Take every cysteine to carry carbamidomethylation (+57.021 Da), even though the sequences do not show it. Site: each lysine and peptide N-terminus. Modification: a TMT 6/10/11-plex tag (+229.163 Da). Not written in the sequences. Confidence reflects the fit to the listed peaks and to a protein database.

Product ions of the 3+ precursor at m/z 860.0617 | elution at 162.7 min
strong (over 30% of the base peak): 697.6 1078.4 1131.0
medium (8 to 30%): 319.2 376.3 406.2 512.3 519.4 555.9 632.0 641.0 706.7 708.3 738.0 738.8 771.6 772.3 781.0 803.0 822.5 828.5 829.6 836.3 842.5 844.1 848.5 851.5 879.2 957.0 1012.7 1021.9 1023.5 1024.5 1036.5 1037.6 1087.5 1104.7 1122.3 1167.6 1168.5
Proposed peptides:
- M[+15.9949]DSEDSISSTIMDVDSTISSGR - 90%
Elemental formula: C99[13C]4H173N26[15N]O45S2 | Calculated mass: 2577.1625 Da | Precursor mass error: +0.3 ppm | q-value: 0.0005 | From protein: Zinc finger protein AEBP2 (AEBP2, Q6ZN18) | Protein positions: 219-240 | Organism: Homo sapiens | Measured neutral mass: 2577.163 Da | Residues whose order the peaks leave open: M1-E4, D5-I7, S9-T10, D13-V14, D15-T17, S20-R22
Fragment assignments: y3 (319.2) | y4 (406.2) | y5 (519.4) | b8++ (555.9) | y12-H2O++ (632.0) | y12++ (641.0) | b11-H2O++ (697.6) | b11++ (706.7) | b4 (708.3) | y8 (822.5) | b14++ (879.2) | b7 (1023.5) | b7 13C (1024.5) | y10 (1036.5) | y10 13C (1037.6) | b18-H2O++ (1078.4) | y11 (1167.6) | y11 13C (1168.5)

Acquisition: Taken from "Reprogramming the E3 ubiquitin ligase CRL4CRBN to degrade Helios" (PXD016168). Sample origin: Homo sapiens. The protease used was trypsin. The fragmentation method was CID, and the measurements were made on Orbitrap Fusion Lumos. Expect fragment mass errors of up to 0.5 m/z.